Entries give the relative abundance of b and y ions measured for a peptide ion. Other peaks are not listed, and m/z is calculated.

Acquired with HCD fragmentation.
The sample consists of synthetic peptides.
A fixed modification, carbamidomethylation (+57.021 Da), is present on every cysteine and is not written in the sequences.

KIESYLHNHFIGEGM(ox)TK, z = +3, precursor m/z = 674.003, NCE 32
(147.113, 708) <y1>
(242.186, 291) <b2>
(248.160, 625) <y2>
(371.229, 125) <b3>
(395.196, 125) <y3>
(436.237, 167) <b7(2+)>
(452.217, 458) <y4>
(518.250, 208) <y9(2+)>
(561.788, 500) <b9(2+)>
(575.271, 250) <y10(2+)>
(581.260, 167) <y5>
(621.324, 708) <b5>
(635.322, 500) <b10(2+)>
(638.281, 999) <y6>
(643.801, 375) <y11(2+)>
(691.864, 167) <b11(2+)>
(700.343, 208) <y12(2+)>
(734.408, 208) <b6>
(751.365, 874) <y7>
(781.875, 125) <y13(2+)>
(784.896, 167) <b13(2+)>
(813.407, 208) <b14(2+)>
(825.391, 458) <y14(2+)>
(871.467, 250) <b7>
(889.912, 999) <y15(2+)>
(898.434, 666) <y8>
(937.449, 167) <b16(2+)>
(946.454, 750) <y16(2+)>
(985.510, 291) <b8>
(1035.493, 291) <y9>
(1122.569, 83) <b9>
(1149.536, 208) <y10>
(1286.595, 125) <y11>

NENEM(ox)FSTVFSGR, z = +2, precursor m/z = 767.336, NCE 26
(175.119, 40) <y1>
(232.140, 190) <y2>
(244.093, 529) <b2>
(319.172, 539) <y3>
(358.136, 140) <b3>
(466.241, 999) <y4>
(487.178, 240) <b4>
(524.250, 50) <y9(2+)>
(565.309, 290) <y5>
(588.771, 50) <y10(2+)>
(634.214, 150) <b5>
(645.793, 250) <y11(2+)>
(666.357, 390) <y6>
(710.314, 50) <y12(2+)>
(753.389, 889) <y7>
(781.282, 80) <b6>
(868.314, 40) <b7>
(900.457, 779) <y8>
(969.362, 10) <b8>
(1047.493, 599) <y9>
(1068.430, 30) <b9>
(1176.535, 380) <y10>
(1215.499, 20) <b10>
(1290.578, 430) <y11>
(1302.531, 20) <b11>

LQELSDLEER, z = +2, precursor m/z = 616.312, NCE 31
(175.119, 50) <y1>
(242.150, 420) <b2>
(304.162, 80) <y2>
(371.193, 180) <b3>
(433.204, 60) <y3>
(546.288, 140) <y4>
(559.770, 20) <y9(2+)>
(661.315, 110) <y5>
(748.347, 440) <y6>
(861.431, 360) <y7>
(990.474, 999) <y8>
(1118.532, 30) <y9>

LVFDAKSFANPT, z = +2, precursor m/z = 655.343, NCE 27
(213.160, 340) <b2>
(217.118, 999) <y2>
(331.161, 50) <y3>
(360.228, 20) <b3>
(475.255, 10) <b4>
(546.292, 20) <b5>
(549.267, 10) <y5>
(764.394, 10) <y7>
(835.431, 20) <y8>
(950.458, 30) <y9>
(979.525, 30) <b9>
(1093.568, 80) <b10>
(1097.526, 120) <y10>

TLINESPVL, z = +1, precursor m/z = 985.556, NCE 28
(215.139, 240) <b2>
(231.170, 50) <y2>
(328.223, 999) <y3>
(415.255, 440) <y4>
(442.266, 160) <b4>
(544.298, 50) <y5>
(571.309, 290) <b5>
(658.341, 470) <y6>
(755.393, 80) <b7>
(771.425, 60) <y7>
(854.462, 140) <b8>

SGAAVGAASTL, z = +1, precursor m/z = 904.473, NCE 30
(216.098, 350) <b3>
(233.150, 120) <y2>
(287.135, 999) <b4>
(386.203, 639) <b5>
(443.225, 240) <b6>
(514.262, 739) <b7>
(519.277, 250) <y6>
(585.299, 649) <b8>
(618.346, 130) <y7>
(672.331, 160) <b9>

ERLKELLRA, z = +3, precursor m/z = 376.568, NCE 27
(180.124, 10) <y3(2+)>
(236.666, 50) <y4(2+)>
(246.156, 260) <y2>
(264.169, 40) <b4(2+)>
(286.151, 250) <b2>
(301.187, 10) <y5(2+)>
(328.690, 380) <b5(2+)>
(359.240, 799) <y3>
(365.235, 90) <y6(2+)>
(385.232, 110) <b6(2+)>
(399.235, 150) <b3>
(421.777, 20) <y7(2+)>
(472.324, 999) <y4>
(499.827, 30) <y8(2+)>
(527.330, 500) <b4>
(601.367, 649) <y5>
(656.373, 110) <b5>
(729.462, 20) <y6>
(769.457, 10) <b6>

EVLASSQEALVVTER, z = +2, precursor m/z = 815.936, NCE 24
(175.119, 60) <y1>
(229.118, 490) <b2>
(304.162, 80) <y2>
(342.202, 450) <b3>
(405.209, 569) <y3>
(413.239, 280) <b4>
(500.271, 120) <b5>
(504.278, 679) <y4>
(522.788, 10) <y9(2+)>
(587.304, 40) <b6>
(603.346, 420) <y5>
(609.820, 50) <y11(2+)>
(645.338, 70) <y12(2+)>
(701.880, 400) <y13(2+)>
(715.362, 80) <b7>
(716.430, 280) <y6>
(787.467, 390) <y7>
(844.405, 100) <b8>
(915.442, 110) <b9>
(916.510, 420) <y8>
(1028.526, 120) <b10>
(1044.568, 350) <y9>
(1127.594, 110) <b11>
(1131.600, 609) <y10>
(1218.632, 999) <y11>
(1226.663, 70) <b12>
(1289.670, 579) <y12>
(1402.754, 160) <y13>

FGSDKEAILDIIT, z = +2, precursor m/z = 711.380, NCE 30
(120.066, 40) <y1>
(205.097, 80) <b2>
(233.150, 420) <y2>
(292.129, 20) <b3>
(346.234, 10) <y3>
(368.169, 10) <b7(2+)>
(407.156, 40) <b4>
(424.711, 60) <b8(2+)>
(481.253, 70) <b9(2+)>
(535.251, 50) <b5>
(538.767, 959) <b10(2+)>
(595.309, 50) <b11(2+)>
(664.294, 70) <b6>
(735.331, 170) <b7>
(848.415, 350) <b8>
(961.499, 150) <b9>
(1076.526, 999) <b10>
(1189.610, 440) <b11>

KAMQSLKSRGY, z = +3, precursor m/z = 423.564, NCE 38
(182.081, 100) <y1>
(200.139, 60) <b2>
(305.669, 30) <y5(2+)>
(331.180, 60) <b3>
(395.204, 80) <y3>
(405.727, 60) <y7(2+)>
(469.756, 100) <y8(2+)>
(482.236, 869) <y4>
(535.277, 160) <y9(2+)>
(570.795, 190) <y10(2+)>
(610.331, 999) <y5>
(723.415, 400) <y6>
(810.447, 909) <y7>
(938.505, 430) <y8>

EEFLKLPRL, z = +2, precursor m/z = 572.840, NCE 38
(132.102, 10) <y1>
(259.092, 519) <b2>
(288.203, 20) <y2>
(313.721, 60) <y5(2+)>
(370.263, 40) <y6(2+)>
(385.256, 519) <y3>
(406.161, 120) <b3>
(443.797, 60) <y7(2+)>
(498.340, 579) <y4>
(507.293, 90) <b8(2+)>
(508.319, 40) <y8(2+)>
(626.435, 999) <y5>
(739.519, 440) <y6>
(760.424, 10) <b6>
(886.587, 300) <y7>
(1015.630, 20) <y8>

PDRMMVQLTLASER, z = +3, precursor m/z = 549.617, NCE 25
(175.119, 50) <y1>
(213.087, 10) <b2>
(288.161, 70) <y5(2+)>
(304.162, 30) <y2>
(316.138, 80) <b5(2+)>
(338.685, 90) <y6(2+)>
(365.672, 120) <b6(2+)>
(369.188, 20) <b3>
(391.194, 290) <y3>
(395.227, 50) <y7(2+)>
(429.702, 869) <b7(2+)>
(459.256, 30) <y8(2+)>
(462.231, 959) <y4>
(486.244, 360) <b8(2+)>
(500.229, 20) <b4>
(536.768, 350) <b9(2+)>
(575.315, 829) <y5>
(593.310, 60) <b10(2+)>
(628.828, 40) <b11(2+)>
(631.269, 160) <b5>
(676.362, 999) <y6>
(717.881, 20) <y12(2+)>
(730.337, 310) <b6>
(775.395, 40) <y13(2+)>
(789.446, 420) <y7>
(858.396, 360) <b7>
(917.505, 80) <y8>
(971.480, 150) <b8>
(1072.528, 60) <b9>

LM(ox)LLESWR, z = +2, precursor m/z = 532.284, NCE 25
(175.119, 30) <y1>
(261.127, 599) <b2>
(361.198, 30) <y2>
(374.211, 290) <b3>
(448.230, 140) <y3>
(475.742, 200) <y7(2+)>
(487.295, 60) <b4>
(577.273, 330) <y4>
(616.337, 20) <b5>
(690.357, 390) <y5>
(803.441, 999) <y6>
(950.476, 70) <y7>